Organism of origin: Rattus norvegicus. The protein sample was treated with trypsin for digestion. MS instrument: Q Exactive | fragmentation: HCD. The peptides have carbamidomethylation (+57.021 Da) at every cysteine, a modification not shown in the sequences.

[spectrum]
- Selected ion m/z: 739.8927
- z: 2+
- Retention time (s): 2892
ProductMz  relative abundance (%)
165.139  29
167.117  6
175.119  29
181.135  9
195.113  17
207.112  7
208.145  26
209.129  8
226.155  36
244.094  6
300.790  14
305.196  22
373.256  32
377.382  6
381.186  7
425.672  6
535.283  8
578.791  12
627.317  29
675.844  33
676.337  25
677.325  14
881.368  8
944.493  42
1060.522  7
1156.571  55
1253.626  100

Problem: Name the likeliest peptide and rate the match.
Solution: KPPPDGHYVDVVR
Certainty: 99%
Next best: n/a

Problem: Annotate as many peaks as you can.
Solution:
175.119,y_1
373.256,y_3
944.493,y_8
1156.571,y_10
578.791,y_10++
1253.626,y_11
627.317,y_11++
675.844,y_12++
226.155,b_2
535.283,b_5
208.145,b_2-H2O
209.129,b_2-NH3
305.196,b_3-H2O
167.117,int. PP-CO
195.113,int. PP

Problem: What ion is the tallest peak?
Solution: The m/z 1253.626 peak is y_11, meaning the last 11 residues (PPDGHYVDVVR), charge 1+.

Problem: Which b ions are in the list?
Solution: b2 and b5.

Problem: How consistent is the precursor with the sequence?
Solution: Calculated m/z 739.8912 implies an error of +2.1 ppm.